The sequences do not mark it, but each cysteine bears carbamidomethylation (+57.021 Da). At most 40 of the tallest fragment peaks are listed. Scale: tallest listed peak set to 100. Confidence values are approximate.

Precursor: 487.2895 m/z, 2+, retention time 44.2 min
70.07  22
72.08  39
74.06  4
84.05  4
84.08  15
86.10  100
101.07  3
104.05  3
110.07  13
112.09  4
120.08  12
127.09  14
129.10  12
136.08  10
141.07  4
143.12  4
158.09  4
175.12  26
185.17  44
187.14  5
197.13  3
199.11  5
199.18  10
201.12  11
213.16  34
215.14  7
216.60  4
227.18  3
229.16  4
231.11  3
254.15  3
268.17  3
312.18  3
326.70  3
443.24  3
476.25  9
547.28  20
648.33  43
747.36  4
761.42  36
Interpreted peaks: 175.12 -> y1 +R, 476.25 -> y4 +ATE, 547.28 -> y5 +A, 648.33 -> y6 +T, 761.42 -> y7 +I, 213.16 -> b2 +VL, 158.09 -> y1-17, 185.17 -> a2, 187.14 -> int(IT-28), 197.13 -> int(IT-18), 199.18 -> int(LI-28), 215.14 -> int(IT), 227.18 -> int(LI), 72.08 -> imm(V), 74.06 -> imm(T), 84.05 -> imm(E-18), 86.10 -> imm(L/I), 112.09 -> imm(R-17)
Sequence: VLITAATER - 0.99
Modified residues: none; Elemental formula: C42H76N12O14; Calculated monoisotopic mass: 972.5604 Da; Precursor error: +4.2 ppm; Bonds covered: 5 of 8; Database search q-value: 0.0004; Precursor neutral mass: 972.564 Da

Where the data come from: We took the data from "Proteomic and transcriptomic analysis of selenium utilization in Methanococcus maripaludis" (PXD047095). The specimen is from Methanococcus maripaludis. Sample details: strain: JJ (DSM 2067); genome: CP026606; material: cells; medium: McSe medium. Digest: trypsin. Peptides were fragmented with HCD and the spectra were recorded on Q Exactive.